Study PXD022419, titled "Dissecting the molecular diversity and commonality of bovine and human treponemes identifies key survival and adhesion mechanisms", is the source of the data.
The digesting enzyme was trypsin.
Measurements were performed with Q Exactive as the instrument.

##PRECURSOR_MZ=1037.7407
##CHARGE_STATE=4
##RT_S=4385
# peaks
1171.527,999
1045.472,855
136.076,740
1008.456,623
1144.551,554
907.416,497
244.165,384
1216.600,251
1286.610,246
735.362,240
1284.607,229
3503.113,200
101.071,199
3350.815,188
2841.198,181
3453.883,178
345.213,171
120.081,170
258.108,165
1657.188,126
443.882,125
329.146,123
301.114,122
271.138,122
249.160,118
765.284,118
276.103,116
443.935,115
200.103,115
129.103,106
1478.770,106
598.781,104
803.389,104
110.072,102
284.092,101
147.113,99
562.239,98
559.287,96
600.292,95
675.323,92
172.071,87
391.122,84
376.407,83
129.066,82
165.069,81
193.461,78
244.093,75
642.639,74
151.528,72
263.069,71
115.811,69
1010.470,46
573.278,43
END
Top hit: FGHGYIQGANVAAQELGLAGNEIDM(ox)QYLYTGDFQDTPK
Match probability: 0.90
Mods: oxidation on M25 | Chemical formula: C184H271N47O61S | Theoretical neutral mass: 4146.9269 Da | Precursor error: +1.6 ppm | Intensity explained: 74% | Bond coverage: 14 of 37 | From protein: BMP family ABC transporter substrate-binding protein (FUT82_12460, A0AAE6M7N3) | Residues: 182-219 | Observed mass: 4146.934 Da
Explained peaks: 147.113: y1 | 244.165: y2 | 345.213: y3 | 735.362: y6 | 907.416: y8 | 1008.456: y9 | 1171.527: y10 | 1284.607: y11 | 562.239: b5 | 675.323: b6 | 803.389: b7 | 1045.472: b10 | 1144.551: b11 | 1286.610: b13 | 129.103: y1-H2O | 129.066: int GA | 172.071: int GN | 200.103: int AQ | 244.093: int NE | 258.108: int QE | 263.069: int DM(ox) | 271.138: int AAQ | 276.103: int M(ox)Q | 301.114: int GNE | 329.146: int AQE | 101.071: Q immonium | 110.072: H immonium | 120.081: F immonium | 136.076: Y immonium